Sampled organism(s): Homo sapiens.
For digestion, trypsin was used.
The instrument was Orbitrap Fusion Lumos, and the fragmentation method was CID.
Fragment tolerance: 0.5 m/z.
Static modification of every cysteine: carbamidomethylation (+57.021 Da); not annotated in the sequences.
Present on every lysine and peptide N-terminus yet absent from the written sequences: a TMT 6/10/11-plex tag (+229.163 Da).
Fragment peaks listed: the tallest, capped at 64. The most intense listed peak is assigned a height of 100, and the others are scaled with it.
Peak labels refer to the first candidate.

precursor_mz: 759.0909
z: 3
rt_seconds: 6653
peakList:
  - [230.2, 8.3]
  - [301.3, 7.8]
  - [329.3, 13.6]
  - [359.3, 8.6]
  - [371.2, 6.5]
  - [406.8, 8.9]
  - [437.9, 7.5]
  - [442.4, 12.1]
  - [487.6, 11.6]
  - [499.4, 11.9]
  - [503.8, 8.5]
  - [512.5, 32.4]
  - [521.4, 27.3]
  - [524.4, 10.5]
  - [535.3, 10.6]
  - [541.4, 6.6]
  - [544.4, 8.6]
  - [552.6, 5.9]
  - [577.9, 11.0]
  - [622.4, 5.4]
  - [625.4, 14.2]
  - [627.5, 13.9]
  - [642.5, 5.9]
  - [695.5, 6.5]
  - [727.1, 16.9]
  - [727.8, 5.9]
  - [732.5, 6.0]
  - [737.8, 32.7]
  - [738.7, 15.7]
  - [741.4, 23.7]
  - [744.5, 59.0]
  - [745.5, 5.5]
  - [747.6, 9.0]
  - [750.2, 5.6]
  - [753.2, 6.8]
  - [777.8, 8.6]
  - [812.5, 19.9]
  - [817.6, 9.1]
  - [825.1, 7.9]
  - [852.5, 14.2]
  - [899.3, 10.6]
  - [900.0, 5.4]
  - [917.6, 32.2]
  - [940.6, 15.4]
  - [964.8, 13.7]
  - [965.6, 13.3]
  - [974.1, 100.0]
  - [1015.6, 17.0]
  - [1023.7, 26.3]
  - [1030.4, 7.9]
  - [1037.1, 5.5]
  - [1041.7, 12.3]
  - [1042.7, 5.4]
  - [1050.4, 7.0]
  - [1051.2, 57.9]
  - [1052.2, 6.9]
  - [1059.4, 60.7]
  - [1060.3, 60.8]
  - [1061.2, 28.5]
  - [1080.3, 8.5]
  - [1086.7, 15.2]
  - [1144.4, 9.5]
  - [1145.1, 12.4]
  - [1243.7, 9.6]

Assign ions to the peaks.
974.1 y17²⁺, 1051.2 b17²⁺, 512.5 y13³⁺, 917.6 y16²⁺, 521.4 b8²⁺, 1023.7 b8-H2O, 741.4 b5, 812.5 b6, 1015.6 y8-NH3, 940.6 b7, 1086.7 y9-NH3, 625.4 y5-NH3, 852.5 y7-NH3, 627.5 b4, 329.3 b1, 1041.7 b8, 442.4 b2, 499.4 b3, 577.9 b9-H2O²⁺, 524.4 y4-NH3, 1243.7 b10, 817.6 b13²⁺, 825.1 y14²⁺, 301.3 a1, 753.2 parent-H2O³⁺, 541.4 y4, 371.2 b5²⁺, 732.5 y12²⁺, 642.5 y5, 552.6 y9²⁺, 1042.7 b8 13C, 622.4 b10²⁺

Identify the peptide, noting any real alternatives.
VLGQNAQTMAYNITPLRR (confidence 0.99)

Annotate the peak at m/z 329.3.
m/z: 329.3 | Ion: b1 | Description: the first residue (V), charge 1+

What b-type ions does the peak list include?
b1, b2, b3, b4, b5, b6, b7, b8, b10, b13 and b17.

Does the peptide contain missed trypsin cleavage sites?
1 left uncut: after R17.